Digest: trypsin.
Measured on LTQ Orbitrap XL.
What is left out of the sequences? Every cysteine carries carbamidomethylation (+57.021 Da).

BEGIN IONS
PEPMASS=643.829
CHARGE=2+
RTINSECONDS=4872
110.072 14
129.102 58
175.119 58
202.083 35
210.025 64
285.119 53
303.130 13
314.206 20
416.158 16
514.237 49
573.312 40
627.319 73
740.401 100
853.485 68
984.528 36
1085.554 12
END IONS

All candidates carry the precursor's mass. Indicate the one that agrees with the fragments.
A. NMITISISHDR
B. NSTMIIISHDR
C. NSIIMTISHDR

NSTMIIISHDR, option B.

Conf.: 99%
Peak labels:
m/z 175.119: y1
m/z 514.237: y4
m/z 627.319: y5
m/z 740.401: y6
m/z 853.485: y7
m/z 984.528: y8
m/z 202.083: b2
m/z 303.130: b3
m/z 285.119: b3-H2O
m/z 416.158: b4-H2O
m/z 314.206: IIS internal
m/z 110.072: H immonium